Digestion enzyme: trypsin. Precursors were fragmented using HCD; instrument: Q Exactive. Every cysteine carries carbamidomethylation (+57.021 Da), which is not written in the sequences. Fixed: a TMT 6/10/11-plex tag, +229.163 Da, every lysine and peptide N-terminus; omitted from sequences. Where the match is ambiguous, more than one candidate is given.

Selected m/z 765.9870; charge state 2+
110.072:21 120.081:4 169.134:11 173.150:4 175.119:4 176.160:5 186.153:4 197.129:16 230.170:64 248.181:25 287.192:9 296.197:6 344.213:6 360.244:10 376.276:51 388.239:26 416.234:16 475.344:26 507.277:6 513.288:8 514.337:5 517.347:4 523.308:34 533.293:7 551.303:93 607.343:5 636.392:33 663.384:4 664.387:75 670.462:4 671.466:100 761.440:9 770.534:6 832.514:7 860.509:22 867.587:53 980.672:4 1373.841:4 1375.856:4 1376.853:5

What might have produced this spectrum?
1) GTYIPVPVVK [99%]

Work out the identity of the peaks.
169.134 [internal PV-CO], 197.129 [internal PV], 230.170 [intact tag], 287.192 [b1], 296.197 [internal VPV], 360.244 [a2], 376.276 [y1], 388.239 [b2], 475.344 [y2], 523.308 [a3], 533.293 [b3-H2O], 551.303 [b3], 636.392 [a4], 664.387 [b4], 671.466 [y4], 761.440 [b5], 770.534 [y5], 832.514 [a6], 860.509 [b6], 867.587 [y6], 980.672 [y7]

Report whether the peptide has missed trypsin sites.
No site was missed.

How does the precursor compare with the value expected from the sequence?
The mass error is +0.5 ppm, as the calculated m/z is 765.9866.